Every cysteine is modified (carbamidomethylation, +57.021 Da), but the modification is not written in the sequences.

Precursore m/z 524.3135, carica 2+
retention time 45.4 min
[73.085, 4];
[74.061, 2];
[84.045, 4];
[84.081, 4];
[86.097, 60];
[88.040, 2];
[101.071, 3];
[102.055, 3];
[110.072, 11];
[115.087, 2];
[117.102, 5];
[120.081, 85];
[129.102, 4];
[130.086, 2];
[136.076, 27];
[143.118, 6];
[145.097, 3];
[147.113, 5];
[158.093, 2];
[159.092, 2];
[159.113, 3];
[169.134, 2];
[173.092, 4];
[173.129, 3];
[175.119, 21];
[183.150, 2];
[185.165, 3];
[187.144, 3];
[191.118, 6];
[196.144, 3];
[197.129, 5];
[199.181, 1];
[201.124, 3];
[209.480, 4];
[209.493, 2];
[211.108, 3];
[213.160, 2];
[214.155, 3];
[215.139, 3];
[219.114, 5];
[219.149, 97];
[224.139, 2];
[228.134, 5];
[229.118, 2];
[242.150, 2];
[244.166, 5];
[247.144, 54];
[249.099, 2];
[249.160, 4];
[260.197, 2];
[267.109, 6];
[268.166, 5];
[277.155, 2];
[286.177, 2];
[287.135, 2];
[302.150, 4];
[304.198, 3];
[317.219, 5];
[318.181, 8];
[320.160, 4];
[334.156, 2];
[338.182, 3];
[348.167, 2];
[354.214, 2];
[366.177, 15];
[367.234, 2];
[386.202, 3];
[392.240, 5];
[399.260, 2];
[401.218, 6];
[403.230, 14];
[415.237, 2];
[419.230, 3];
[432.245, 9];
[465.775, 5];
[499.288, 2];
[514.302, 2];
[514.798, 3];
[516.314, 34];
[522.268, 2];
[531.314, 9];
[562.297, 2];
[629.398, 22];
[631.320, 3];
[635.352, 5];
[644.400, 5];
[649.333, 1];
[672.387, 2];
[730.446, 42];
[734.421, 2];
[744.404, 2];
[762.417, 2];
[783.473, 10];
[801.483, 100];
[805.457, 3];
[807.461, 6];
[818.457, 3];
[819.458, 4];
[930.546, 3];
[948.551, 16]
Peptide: VFATILVER
Match confidence: high, 99%
Formula: C49H82N12O13
Error: +0.0 ppm
Matched intensity: 75%
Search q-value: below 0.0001
Protein match: GTPase Era (era, Q0K8N4)
Position in protein: 245-253
Organism: Cupriavidus necator
Neutral mass: 1046.612 Da
Marked peaks:
  74.061 imm. T
  84.045 imm. E-H2O
  86.097 imm. L/I
  102.055 imm. E
  120.081 imm. F
  145.097 internal AT-CO
  158.093 y1-NH3
  173.092 internal AT
  175.119 y1
  185.165 internal LV-CO
  187.144 internal TI-CO
  191.118 internal FA-CO
  197.129 internal TI-H2O
  201.124 internal VE-CO
  211.108 internal VE-H2O
  213.160 internal LV
  215.139 internal TI
  219.114 internal FA
  219.149 a2
  229.118 internal VE
  247.144 b2
  268.166 internal ATI-H2O
  286.177 internal ATI
  287.135 y2-NH3
  302.150 internal FAT-H2O
  318.181 b3
  320.160 internal FAT
  386.202 y3-NH3
  392.240 y7-H2O 2+
  399.260 internal ATIL
  401.218 b4-H2O
  403.230 y3
  419.230 b4
  465.775 y8-H2O 2+
  499.288 y4-NH3
  514.302 b5-H2O
  516.314 y4
  629.398 y5
  730.446 y6
  783.473 y7-H2O
  801.483 y7
  930.546 y8-H2O
  948.551 y8

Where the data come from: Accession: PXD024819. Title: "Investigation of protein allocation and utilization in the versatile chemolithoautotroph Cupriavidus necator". Organism(s): Cupriavidus necator H16. Sample conditions: strain: H16 (DSM 428); genome: GCA_000009285.2; material: whole cells; setting: chemostat steady state; medium: minimal medium, ammonium limitation (fructose carbon source); dilution rate: 0.20 per hour. Cleaved with trypsin. Fragment spectra were generated by HCD and measured on Q Exactive HF.